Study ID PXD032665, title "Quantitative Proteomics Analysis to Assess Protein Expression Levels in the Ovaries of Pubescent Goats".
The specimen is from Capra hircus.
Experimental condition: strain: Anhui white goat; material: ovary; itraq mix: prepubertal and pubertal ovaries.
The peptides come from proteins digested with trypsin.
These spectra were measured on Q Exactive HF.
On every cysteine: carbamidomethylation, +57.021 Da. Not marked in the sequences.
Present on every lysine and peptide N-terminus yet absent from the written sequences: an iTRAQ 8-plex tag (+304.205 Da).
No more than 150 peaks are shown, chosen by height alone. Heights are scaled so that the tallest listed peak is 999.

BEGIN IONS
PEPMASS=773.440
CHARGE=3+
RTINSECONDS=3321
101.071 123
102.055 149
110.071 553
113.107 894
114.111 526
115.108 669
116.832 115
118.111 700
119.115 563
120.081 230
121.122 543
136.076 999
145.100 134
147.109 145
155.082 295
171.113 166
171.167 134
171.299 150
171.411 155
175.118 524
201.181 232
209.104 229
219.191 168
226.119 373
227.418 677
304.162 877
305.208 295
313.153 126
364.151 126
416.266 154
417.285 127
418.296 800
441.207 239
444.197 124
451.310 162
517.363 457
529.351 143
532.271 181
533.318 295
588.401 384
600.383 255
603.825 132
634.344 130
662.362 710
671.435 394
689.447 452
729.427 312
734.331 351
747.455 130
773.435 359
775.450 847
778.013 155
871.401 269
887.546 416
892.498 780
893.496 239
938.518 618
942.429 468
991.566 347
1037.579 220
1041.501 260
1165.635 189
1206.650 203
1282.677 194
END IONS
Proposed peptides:
#1 LVATPTPGASQVYEALLQR (confidence 99%)
Modifications: only the fixed ones
Elemental formula: C97[13C]7H172N27[15N]O31
Calculated monoisotopic mass: 2317.2949 Da
Bonds covered: 13 of 18
Protein's organism: Capra hircus
Neutral mass: 2317.298 Da
Peak labels:
  101.071 imm Q
  102.055 imm E
  113.107 reporter
  114.111 reporter
  115.108 reporter
  118.111 reporter
  119.115 reporter
  121.122 reporter
  136.076 imm Y
  175.118 y(1)+
  226.119 PGA internal
  364.151 YEA internal
  416.266 y(3)+
  418.296 b(1)+
  441.207 PGASQ internal
  517.363 b(2)+
  529.351 y(4)+
  588.401 b(3)+
  600.383 y(5)+
  603.825 y(10)++
  634.344 y(18)+++
  671.435 b(4)-H2O+
  689.447 b(4)+
  729.427 y(6)+
  773.435 p+++
  887.546 b(6)+
  892.498 y(7)+
  893.496 y(7)+ isotope
  991.566 y(8)+
  1206.650 y(10)+